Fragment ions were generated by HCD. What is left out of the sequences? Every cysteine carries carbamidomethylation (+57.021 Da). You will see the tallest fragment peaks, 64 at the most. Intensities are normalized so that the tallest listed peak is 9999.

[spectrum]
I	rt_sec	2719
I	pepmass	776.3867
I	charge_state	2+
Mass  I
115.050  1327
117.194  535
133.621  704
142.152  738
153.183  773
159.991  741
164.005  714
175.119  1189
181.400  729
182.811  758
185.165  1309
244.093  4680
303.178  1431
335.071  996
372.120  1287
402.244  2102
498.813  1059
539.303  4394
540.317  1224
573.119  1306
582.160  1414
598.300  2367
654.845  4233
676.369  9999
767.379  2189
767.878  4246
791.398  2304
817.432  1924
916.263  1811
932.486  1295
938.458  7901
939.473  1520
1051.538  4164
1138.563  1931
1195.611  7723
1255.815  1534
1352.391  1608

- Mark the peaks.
  b(2): 115.050
y(1): 175.119
b(3): 244.093
y(2): 303.178
y(3): 402.244
y(4): 539.303
y(10)^2: 598.300
y(11)^2: 654.845
y(5): 676.369
parent-18^2: 767.379
parent-17^2: 767.878
y(6): 791.398
y(7): 938.458
y(8): 1051.538
y(9): 1138.563
y(10): 1195.611

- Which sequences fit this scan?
  GGELGSLFDHHVQR (99%)

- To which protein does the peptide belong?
  RNA-binding protein 48 (RBM48, Q5RL73), residues 5 to 18.